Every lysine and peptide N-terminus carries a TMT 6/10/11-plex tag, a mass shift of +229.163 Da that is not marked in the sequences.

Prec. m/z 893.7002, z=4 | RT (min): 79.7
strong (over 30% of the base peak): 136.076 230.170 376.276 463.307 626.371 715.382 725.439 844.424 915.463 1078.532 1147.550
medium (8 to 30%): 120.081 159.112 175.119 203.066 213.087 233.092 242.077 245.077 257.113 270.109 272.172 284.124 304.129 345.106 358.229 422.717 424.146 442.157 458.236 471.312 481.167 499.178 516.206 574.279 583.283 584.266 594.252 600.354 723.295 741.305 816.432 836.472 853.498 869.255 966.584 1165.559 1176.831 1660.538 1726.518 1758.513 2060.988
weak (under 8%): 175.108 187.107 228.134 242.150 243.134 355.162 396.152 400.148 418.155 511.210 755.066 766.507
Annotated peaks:
* 376.276 = y1
* 463.307 = y2
* 626.371 = y3
* 725.439 = y4
* 853.498 = y5
* 966.584 = y6
* 358.229 = b1
* 471.312 = b2
* 600.354 = b3
* 715.382 = b4
* 844.424 = b5
* 915.463 = b6
* 1078.532 = b7
* 1165.559 = b8
* 836.472 = y5-17
* 1147.550 = b8-18
* 816.432 = a5
* 159.112 = internal-SV-28
* 187.107 = internal-SV
* 203.066 = internal-SD
* 213.087 = internal-PD
* 228.134 = internal-QV
* 242.150 = internal-LQ
* 243.134 = internal-IE
* 245.077 = internal-ED
* 270.109 = internal-PDG
* 284.124 = internal-APD
* 345.106 = internal-DGGD
* 442.157 = internal-PDGGD
* 499.178 = internal-PDGGDG
* 136.076 = immonium Y
* 230.170 = intact tag
Suggested sequence: QIEDEAYSVASDSGAPDGGDGIEILQVYSK
Confidence: strong
Alternatives: none close
PTMs: only the fixed ones; Theoretical neutral mass: 3570.7619 Da; Mass error: +2.7 ppm; Source protein: WPP domain-containing protein (KIW84_051413, A0A9D4WM09); Position in protein: 79-108; Taxon: Pisum sativum; Stretches of unproven order: V9-I24

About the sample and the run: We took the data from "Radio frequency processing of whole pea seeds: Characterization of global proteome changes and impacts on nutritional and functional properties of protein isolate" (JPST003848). Sample origin: Lathyrus oleraceus subsp. oleraceus. Experimental condition: material: seed protein isolate. Protease for the digest: trypsin. The fragmentation method was HCD, and the measurements were made on Q Exactive.